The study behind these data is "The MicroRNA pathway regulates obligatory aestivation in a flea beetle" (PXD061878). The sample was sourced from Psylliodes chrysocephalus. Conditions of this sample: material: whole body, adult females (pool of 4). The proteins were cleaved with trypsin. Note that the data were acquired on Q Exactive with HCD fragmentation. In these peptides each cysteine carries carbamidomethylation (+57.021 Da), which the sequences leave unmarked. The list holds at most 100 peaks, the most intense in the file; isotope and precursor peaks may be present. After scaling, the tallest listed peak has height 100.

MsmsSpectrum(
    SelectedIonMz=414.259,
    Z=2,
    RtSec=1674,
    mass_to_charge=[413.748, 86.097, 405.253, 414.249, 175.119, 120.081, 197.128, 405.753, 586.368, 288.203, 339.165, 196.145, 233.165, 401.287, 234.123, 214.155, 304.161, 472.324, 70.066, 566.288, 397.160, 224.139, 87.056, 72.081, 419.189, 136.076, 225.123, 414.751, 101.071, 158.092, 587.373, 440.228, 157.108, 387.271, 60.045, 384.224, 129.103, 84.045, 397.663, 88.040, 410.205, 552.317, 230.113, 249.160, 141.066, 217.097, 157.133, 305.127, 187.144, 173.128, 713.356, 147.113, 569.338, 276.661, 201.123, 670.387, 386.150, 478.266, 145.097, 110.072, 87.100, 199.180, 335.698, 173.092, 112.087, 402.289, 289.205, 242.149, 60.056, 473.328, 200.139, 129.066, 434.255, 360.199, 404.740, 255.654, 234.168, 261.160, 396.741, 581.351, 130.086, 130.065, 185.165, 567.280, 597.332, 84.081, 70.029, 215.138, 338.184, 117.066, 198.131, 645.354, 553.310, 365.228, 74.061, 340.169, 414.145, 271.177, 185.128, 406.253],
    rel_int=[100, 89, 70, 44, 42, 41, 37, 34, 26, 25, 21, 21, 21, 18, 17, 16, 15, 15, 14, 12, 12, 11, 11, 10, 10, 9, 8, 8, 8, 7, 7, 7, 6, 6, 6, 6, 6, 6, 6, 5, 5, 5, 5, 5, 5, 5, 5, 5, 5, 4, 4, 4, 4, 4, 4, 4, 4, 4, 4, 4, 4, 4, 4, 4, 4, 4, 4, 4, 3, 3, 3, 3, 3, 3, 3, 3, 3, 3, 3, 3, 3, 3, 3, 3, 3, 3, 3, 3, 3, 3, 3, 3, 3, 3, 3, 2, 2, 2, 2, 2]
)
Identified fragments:
175.119	y1
288.203	y2
401.287	y3
472.324	y4
586.368	y5
242.149	b2
157.108	y1-H2O
158.092	y1-NH3
271.177	y2-NH3
569.338	y5-NH3
224.139	b2-H2O
225.123	b2-NH3
338.184	b3-H2O
339.165	b3-NH3
410.205	b4-NH3
101.071	a1
214.155	a2
405.253	p-H2O²⁺
157.133	int AL-CO
185.128	int AL
84.045	imm Q-NH3
86.097	imm L/I
87.056	imm N
112.087	imm R-NH3
87.100	imm L/I M+1
289.205	y2 M+1
340.169	b3-NH3 M+1
402.289	y3 M+1
405.753	p-H2O²⁺ M+1
406.253	p-H2O²⁺ M+2
473.328	y4 M+1
587.373	y5 M+1
Candidates:
  QLNALLR [0.99]
Mods: none
Monoisotopic mass: 826.5025 Da
Share of listed intensity explained: 45%
Cleavages seen: 5 of 6
Protein: Aldehyde dehydrogenase (PSYICH_LOCUS11293, A0A9P0CZM6)
Organism: Psylliodes chrysocephalus